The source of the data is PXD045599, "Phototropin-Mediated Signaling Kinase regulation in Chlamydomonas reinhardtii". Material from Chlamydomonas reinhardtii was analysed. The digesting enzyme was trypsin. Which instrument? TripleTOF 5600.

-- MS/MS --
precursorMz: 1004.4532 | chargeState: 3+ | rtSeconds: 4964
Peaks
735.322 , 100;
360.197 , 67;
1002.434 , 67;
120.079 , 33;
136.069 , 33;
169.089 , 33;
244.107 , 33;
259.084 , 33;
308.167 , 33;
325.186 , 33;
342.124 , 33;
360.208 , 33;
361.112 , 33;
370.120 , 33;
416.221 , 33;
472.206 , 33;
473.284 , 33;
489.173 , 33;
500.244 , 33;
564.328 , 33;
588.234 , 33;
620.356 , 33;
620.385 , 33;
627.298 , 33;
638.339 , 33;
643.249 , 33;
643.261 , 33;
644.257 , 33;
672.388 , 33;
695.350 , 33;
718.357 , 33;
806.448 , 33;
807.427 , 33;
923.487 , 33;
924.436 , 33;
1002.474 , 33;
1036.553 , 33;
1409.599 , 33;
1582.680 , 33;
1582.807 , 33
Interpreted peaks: 473.284: y(4), 620.356: y(5), 1409.599: y(12), 360.197: b(3), 1002.434: b(8), 718.357: y(6)-NH3, 489.173: internal M[Oxidation]PDE, 120.079: imm. F
Match: VLM[Oxidation]PDEWDPALM[Oxidation]GDDEDDEADFINAR (about even, 60%)